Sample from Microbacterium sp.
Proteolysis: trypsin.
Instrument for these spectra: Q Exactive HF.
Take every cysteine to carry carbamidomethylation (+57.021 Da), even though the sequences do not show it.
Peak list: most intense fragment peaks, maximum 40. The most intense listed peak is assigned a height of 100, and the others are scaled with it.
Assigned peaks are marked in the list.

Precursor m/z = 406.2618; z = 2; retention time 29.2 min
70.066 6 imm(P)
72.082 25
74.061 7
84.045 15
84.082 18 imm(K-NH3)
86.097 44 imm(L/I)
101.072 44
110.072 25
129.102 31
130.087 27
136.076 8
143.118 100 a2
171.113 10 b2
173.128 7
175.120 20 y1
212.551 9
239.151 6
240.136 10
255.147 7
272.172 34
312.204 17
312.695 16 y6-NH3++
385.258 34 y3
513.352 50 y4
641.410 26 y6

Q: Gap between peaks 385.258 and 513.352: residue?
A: The step is 128.094; lysine (K) has residue mass 128.095 and matches it.

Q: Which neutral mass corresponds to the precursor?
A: By the relation M = (m/z − 1.00728) × 2, M is 810.509 Da.

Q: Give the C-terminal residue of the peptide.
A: Arginine (R).

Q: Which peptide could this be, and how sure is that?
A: GLAGKPLR
Confidence: fairly high, 95%